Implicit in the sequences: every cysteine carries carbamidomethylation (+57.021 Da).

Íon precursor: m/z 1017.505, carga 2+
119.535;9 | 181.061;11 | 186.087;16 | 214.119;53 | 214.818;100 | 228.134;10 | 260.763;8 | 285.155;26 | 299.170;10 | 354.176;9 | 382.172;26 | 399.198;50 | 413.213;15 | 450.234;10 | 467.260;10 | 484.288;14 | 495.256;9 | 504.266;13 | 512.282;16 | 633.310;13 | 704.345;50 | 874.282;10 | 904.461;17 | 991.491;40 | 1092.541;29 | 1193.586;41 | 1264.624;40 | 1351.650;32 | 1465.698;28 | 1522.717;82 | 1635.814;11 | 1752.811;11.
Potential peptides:
1. VNANIGNSATTSSIAEEVEK	0.99
Theoretical neutral mass: 2032.9913 Da
Explained intensity: 78%
Precursor neutral mass: 2032.995 Da
Stretches of unproven order: V1-N2, S13-I14, E17-K20
Annotation: y15 at 1522.72; b2 at 214.12; b4 at 399.20; y6 at 704.35; y11 at 1193.59; y9 at 991.49; y12 at 1264.62; y13 at 1351.65; y10 at 1092.54; y14 at 1465.70; b4-NH3 at 382.17; b3 at 285.16; y8 at 904.46; internal NA at 186.09; b5 at 512.28; internal NANI at 413.21; a5 at 484.29; y4 at 504.27; y5 at 633.31; y16 at 1635.81; internal ANI at 299.17; internal NI at 228.13; b5-NH3 at 495.26

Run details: Recorded for this sample: organism: microbial mat metagenome (Epsilon- and Gammaproteobacteria); material: filamentous microbial biofilm; setting: shallow-water marine gas vent, about 3 m depth; extract: total protein, Laemmli buffer and urea, in-gel trypsin digest; method: label-free nanoLC-MS/MS, C18, Q Exactive HF, data-dependent acquisition. Protein cleavage by trypsin.